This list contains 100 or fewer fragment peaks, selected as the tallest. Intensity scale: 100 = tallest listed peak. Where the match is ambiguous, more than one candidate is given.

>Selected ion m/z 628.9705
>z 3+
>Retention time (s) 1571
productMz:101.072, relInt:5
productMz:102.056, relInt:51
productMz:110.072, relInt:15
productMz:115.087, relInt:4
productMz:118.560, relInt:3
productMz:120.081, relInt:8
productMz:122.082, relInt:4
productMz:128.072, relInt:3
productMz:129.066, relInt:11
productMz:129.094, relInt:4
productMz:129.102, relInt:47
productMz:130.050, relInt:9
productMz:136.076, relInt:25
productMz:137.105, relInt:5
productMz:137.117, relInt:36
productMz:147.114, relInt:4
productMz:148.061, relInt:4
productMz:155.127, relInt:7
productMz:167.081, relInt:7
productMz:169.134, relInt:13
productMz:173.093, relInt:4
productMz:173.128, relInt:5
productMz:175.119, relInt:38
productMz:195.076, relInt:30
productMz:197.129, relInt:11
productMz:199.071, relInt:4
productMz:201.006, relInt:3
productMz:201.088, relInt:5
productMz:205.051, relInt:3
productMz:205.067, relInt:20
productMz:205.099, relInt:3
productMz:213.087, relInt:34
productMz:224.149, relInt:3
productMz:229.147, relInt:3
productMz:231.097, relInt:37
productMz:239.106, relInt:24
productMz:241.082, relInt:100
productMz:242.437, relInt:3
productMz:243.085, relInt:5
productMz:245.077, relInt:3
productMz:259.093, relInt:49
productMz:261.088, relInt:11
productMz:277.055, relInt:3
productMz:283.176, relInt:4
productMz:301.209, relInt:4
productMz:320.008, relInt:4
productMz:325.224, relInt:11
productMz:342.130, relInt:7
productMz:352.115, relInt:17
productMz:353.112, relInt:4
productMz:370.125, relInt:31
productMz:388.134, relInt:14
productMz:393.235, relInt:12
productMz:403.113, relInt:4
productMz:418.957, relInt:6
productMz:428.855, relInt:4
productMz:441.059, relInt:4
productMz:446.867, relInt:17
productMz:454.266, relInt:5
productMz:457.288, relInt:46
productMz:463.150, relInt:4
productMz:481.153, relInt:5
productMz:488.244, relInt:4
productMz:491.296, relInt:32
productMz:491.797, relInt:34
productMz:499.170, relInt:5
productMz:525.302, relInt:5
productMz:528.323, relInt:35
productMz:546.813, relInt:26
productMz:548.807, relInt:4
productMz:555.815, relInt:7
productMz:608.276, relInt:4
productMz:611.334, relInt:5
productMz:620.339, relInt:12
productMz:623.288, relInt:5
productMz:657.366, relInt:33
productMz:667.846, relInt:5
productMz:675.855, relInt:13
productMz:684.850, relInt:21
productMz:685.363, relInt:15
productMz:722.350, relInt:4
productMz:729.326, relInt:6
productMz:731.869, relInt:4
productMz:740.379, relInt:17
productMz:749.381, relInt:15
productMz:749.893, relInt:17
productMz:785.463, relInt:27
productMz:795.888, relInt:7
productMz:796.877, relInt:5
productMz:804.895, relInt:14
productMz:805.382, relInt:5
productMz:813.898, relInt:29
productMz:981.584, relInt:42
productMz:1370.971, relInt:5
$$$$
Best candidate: EEEEEEEPVKEAPGKR
P(correct): 99%
Alternative assignments: none in contention
Theoretical neutral mass: 1883.8749 Da | Matched intensity: 61% | Organism: Homo sapiens | Measured neutral mass: 1883.890 Da
Explained peaks:
- b2-H2O, 241.082
- a1, 102.056
- b2, 259.093
- y4, 457.288
- y9, 981.584
- y1, 175.119
- a2, 231.097
- y5, 528.323
- y9²⁺ 13C, 491.797
- y6, 657.366
- y9²⁺, 491.296
- b3-H2O, 370.125
- y14²⁺, 813.898
- y7, 785.463
- y10-H2O²⁺, 546.813
- y12²⁺, 684.850
- y13-H2O²⁺, 740.379
- y13²⁺, 749.381
- b3, 388.134
- y14-H2O²⁺, 804.895
- int. PV-CO, 169.134
- y12-H2O²⁺, 675.855
- y11²⁺, 620.339
- y7²⁺, 393.235
- int. PV, 197.129
- int. PVK, 325.224
- y10²⁺, 555.815
- y11-H2O²⁺, 611.334
- precursor-NH3³⁺, 623.288
- b4-H2O, 499.170
- int. EA, 201.088
- int. EPVK, 454.266
- y14-NH3²⁺, 805.382
- int. PVKEA, 525.302
- int. EA-CO, 173.093
- int. PGK, 283.176
- y4²⁺, 229.147

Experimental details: Species of origin: Homo sapiens. Experimental condition: material: breast tumour tissue (FFPE) spiked with super-SILAC mix. The data were collected using HCD fragmentation.